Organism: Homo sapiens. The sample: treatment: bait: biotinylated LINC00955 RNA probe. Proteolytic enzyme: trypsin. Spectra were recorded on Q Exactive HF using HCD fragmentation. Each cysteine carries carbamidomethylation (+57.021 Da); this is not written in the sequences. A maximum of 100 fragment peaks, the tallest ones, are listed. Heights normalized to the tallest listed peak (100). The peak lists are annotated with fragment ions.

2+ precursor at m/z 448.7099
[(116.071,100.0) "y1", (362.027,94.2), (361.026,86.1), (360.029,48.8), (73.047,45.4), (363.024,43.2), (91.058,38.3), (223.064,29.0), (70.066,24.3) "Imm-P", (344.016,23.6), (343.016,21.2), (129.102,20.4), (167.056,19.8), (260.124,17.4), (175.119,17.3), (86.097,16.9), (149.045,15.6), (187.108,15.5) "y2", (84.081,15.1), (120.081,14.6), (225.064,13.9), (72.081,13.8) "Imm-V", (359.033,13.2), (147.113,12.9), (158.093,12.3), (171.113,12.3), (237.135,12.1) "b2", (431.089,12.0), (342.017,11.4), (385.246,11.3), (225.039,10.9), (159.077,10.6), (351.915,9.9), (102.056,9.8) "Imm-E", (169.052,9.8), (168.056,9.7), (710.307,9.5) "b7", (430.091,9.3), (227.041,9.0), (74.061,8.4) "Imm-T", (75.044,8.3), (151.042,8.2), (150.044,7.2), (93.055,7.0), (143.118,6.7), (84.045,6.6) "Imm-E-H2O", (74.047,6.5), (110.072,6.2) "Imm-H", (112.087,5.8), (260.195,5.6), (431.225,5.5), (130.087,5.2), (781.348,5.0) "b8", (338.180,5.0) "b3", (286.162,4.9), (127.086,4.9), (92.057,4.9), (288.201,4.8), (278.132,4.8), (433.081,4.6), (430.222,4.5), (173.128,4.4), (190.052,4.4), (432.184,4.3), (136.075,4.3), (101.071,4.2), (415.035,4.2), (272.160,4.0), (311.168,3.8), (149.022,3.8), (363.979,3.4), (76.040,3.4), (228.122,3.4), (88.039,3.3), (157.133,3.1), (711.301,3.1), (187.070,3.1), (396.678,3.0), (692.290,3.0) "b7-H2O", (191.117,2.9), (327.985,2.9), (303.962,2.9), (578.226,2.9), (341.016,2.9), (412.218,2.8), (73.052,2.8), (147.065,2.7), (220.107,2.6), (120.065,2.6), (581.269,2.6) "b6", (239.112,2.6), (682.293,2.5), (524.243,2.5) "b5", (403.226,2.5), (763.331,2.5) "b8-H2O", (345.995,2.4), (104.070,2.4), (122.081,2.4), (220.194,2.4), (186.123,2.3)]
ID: VHTGEGEAP
Confidence in the match: confident, 99%
Lower-ranked matches: -
Modified residues: none
Chemical formula: C37H57N11O15
Theoretical neutral mass: 895.4036 Da
Precursor error: +1.9 ppm
Bond coverage: 6 of 8
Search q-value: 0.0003
From protein: Zinc finger and SCAN domain-containing protein 21 (ZSCAN21, Q9Y5A6)
Measured neutral mass: 895.405 Da